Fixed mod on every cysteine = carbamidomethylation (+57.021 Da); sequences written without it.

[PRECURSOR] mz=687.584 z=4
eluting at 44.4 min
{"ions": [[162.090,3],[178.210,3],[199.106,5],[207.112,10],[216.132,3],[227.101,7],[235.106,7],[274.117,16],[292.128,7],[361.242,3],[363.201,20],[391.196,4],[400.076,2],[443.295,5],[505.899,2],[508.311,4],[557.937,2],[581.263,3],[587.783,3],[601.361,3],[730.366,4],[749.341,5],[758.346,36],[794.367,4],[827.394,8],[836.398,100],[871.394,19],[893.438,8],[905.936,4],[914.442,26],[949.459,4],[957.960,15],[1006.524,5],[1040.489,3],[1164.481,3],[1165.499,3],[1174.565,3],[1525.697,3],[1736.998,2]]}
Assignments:
443.30 y4
505.90 y16(3+)
581.26 y18(3+)
587.78 y13(2+)
601.36 y6
749.34 y16-H2O(2+)
758.35 y16(2+)
794.37 b7
871.39 y18(2+)
893.44 b8
1006.52 b9
1174.57 y13
Call: FGPYVTEVLPEPEDGGDDGTAGTPAKK (prob. 90%)
PTMs: none; Chemical formula: C121H183N29O44; Cleavages seen: 7 of 26; Protein match: DNA topoisomerase 1 (topA, A0R5D9); Protein positions: 725-751; Neutral mass: 2746.307 Da; Residues the ladder does not order: F1-E7, P10-E11, P12-D14, G15-A21, G22-T23, P24-K27

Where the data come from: Material from Mycolicibacterium smegmatis was analysed. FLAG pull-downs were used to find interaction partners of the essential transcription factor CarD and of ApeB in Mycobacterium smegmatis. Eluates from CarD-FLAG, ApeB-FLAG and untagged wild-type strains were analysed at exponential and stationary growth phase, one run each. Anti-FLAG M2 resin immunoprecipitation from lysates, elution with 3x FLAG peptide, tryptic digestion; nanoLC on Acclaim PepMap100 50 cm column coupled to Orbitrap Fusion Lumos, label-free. Recorded for this sample: material: cells; genotype: CarD-FLAG; treatment: anhydrotetracycline induction; dose: 1 ng/mL anhydrotetracycline; time: exponential phase (6 h); medium: Middlebrook 7H9 with 0.2% glycerol and 0.05% Tween 80; extract: anti-FLAG immunoprecipitation eluate. The digesting enzyme was trypsin. Fragment spectra were generated by HCD and measured on Orbitrap Fusion Lumos.